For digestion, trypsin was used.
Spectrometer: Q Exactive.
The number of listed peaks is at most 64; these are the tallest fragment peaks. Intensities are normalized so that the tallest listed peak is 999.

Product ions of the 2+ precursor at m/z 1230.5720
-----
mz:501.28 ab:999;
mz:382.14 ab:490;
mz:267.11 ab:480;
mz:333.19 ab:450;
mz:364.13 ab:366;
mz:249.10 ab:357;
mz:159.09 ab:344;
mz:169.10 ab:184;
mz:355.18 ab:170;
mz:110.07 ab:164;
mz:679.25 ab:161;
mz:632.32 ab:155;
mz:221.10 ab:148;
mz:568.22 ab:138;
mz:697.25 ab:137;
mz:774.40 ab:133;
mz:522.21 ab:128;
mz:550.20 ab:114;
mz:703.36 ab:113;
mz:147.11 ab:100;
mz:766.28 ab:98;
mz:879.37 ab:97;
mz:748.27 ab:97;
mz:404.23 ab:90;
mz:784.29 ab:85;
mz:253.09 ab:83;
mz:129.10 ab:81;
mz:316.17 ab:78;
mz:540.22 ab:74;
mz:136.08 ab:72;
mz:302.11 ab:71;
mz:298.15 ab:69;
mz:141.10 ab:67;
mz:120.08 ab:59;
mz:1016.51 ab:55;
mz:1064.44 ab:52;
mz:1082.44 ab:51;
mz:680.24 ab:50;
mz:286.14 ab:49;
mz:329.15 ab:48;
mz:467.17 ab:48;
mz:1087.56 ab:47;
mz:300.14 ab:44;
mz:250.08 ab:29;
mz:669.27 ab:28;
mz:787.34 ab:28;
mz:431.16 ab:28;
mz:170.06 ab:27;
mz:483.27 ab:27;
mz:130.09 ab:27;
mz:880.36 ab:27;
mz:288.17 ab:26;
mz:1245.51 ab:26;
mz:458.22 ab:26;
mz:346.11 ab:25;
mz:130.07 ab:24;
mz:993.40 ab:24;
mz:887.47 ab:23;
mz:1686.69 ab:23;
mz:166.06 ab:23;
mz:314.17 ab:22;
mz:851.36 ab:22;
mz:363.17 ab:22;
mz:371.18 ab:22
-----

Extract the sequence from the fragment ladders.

Taking the precursor at m/z 1230.5720 with its charge of 2+, we get a neutral mass of 2459.129 Da.

With water plus a proton (19.018) as the starting point, the y ladder from the C-terminus reads:
y1 147.11: +128.09 = K
y2 333.19: +186.08 = W
y3 404.23: +71.04 = A
y4 501.28: +97.05 = P
y5 632.32: +131.04 = M
y6 703.36: +71.04 = A
y7 774.40: +71.04 = A
y8 887.47: +113.07 = L/I
y9 1016.51: +129.04 = E
y10 1087.56: +71.05 = A
From the final y ion to the whole peptide (MH+): 1372.58 = a gap, not read here

b ladder as read from the N-terminus, with a proton (1.007) as the base:
b2 267.11: +266.10 = a gap, perhaps E + H
b3 382.14: +115.03 = D
b4 568.22: +186.08 = W
b5 697.25: +129.03 = E
b6 784.29: +87.04 = S
b 1082.44: +298.15 = a gap, not read here
b 1245.51: +163.07 = Y

b 1245.51 plus y 1087.56 differs from the neutral mass plus two protons by 128.07 = Q

Reading, N- to C-terminus: [266.10 Da]DWES[298.15 Da]YQAELAAMPAWK (unresolved stretches are given as masses). L = Leu or Ile.

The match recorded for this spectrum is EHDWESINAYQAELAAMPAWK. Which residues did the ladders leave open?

EH weighs 266.102, for the gap of 266.10.
INA weighs 298.164, for the gap of 298.15.
Peptide mass: 2459.122 Da (calculated).

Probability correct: 99%
Ion assignments: imm. H (110.07), y1-H2O (129.10), y1-NH3 (130.09), imm. Y (136.08), int(PA-CO) (141.10), y1 (147.11), imm. W (159.09), int(PA) (169.10), b2-H2O (249.10), int(HD) (253.09), b2 (267.11), int(AMP) (300.14), int(DW) (302.11), int(AEL) (314.17), y2-NH3 (316.17), int(QAE) (329.15), y2 (333.19), int(PAW) (355.18), int(AYQ) (363.17), b3-H2O (364.13), int(AAMP) (371.18), b3 (382.14), y3 (404.23), int(DWE) (431.16), y4 (501.28), a4 (540.22), b4-H2O (550.20), b4 (568.22), y5 (632.32), b5-H2O (679.25), b5 (697.25), y6 (703.36), b6-H2O (766.28), y7 (774.40), b6 (784.29), b13++ (787.34), b7-H2O (879.37), y8 (887.47), b8-H2O (993.40), y9 (1016.51), b9-H2O (1064.44), b9 (1082.44), y10 (1087.56), b10 (1245.51)